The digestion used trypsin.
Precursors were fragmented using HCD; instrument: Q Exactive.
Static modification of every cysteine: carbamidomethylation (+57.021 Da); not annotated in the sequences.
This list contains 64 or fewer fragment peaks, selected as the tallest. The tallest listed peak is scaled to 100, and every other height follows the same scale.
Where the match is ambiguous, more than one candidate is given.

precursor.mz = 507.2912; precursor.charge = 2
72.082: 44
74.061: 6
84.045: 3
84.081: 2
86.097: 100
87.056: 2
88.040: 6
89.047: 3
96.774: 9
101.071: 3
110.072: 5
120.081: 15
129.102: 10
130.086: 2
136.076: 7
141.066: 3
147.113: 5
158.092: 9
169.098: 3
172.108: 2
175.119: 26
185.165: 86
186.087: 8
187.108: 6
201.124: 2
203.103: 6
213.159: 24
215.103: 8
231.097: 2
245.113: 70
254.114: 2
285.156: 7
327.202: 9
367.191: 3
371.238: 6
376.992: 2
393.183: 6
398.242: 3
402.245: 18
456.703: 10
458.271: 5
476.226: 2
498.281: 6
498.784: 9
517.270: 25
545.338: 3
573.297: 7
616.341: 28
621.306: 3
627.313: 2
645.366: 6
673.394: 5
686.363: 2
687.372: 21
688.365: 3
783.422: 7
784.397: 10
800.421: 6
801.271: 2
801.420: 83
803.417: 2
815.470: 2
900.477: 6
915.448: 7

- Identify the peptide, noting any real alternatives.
  LVNAVDQVR
Confidence: confident, 99%

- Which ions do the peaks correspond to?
  72.082 imm V, 84.045 imm Q-NH3, 86.097 imm L/I, 87.056 imm N, 88.040 imm D, 101.071 imm Q, 158.092 y1-NH3, 175.119 y1, 185.165 a2, 186.087 int. NA, 187.108 int. VD-CO, 213.159 b2, 215.103 int. VD, 285.156 int. VNA, 327.202 b3, 398.242 b4, 402.245 y3, 498.281 prec-H2O(2+), 517.270 y4, 616.341 y5, 687.372 y6, 784.397 y7-NH3, 801.420 y7

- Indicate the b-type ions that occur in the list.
  b2, b3 and b4.

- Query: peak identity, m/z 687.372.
  The annotation at m/z 687.372 is y6, which stands for the last 6 residues (AVDQVR), charge 1+.

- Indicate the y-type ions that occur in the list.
  y1, y3, y4, y5, y6 and y7.